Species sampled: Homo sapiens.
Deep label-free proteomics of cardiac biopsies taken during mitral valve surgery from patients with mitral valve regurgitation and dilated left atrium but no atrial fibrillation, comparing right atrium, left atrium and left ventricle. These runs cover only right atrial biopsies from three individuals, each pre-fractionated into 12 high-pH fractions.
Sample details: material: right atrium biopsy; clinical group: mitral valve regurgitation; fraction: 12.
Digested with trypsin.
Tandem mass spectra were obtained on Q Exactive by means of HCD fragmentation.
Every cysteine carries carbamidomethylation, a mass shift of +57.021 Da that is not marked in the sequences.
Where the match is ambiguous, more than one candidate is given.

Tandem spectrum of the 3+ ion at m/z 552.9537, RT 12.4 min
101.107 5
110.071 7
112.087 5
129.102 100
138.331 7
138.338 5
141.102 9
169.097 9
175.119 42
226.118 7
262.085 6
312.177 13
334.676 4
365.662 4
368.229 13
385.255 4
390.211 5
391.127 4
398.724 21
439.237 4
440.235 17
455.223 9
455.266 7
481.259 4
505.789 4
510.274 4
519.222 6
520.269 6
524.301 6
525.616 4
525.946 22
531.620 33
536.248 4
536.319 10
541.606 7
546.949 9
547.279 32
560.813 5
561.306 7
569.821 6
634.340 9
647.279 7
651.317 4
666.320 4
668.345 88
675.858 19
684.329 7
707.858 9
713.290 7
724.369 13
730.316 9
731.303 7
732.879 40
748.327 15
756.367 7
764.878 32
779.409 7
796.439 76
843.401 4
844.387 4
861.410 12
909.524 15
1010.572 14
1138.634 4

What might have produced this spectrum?
1) KNM[+15.9949]EQTIKDLQHR	0.99

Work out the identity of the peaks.
668.345: y_5
796.439: y_6
175.119: y_1
732.879: y_12-CH4SO++
531.620: precursor-CH4SO+++
764.878: y_12++
547.279: precursor-NH3+++
398.724: y_6++
675.858: y_11-CH4SO++
440.235: y_3
748.327: b_6
909.524: y_7
1010.572: y_8
312.177: y_2
861.410: b_7
707.858: y_11++
730.316: b_6-H2O
455.223: b_4-CH4SO
634.340: y_10++
546.949: precursor-H2O+++
561.306: y_9-NH3++
647.279: b_5
756.367: y_12-NH3++
731.303: b_6-NH3
684.329: b_6-CH4SO
779.409: y_6-NH3
226.118: b_2-NH3
110.071: H immonium
455.266: y_7++
519.222: b_4
262.085: int(NM[+15.9949])
569.821: y_9++
101.107: a_1
112.087: R-NH3 immonium
560.813: y_9-H2O++
390.211: y_6-NH3++
843.401: b_7-H2O
651.317: y_5-NH3
1138.634: y_9
391.127: int(NM[+15.9949]E)
334.676: y_5++
505.789: y_8++
844.387: b_7-NH3
365.662: b_6-H2O++

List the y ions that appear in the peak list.
y1, y2, y3, y5, y6, y7, y8, y9, y10, y11 and y12.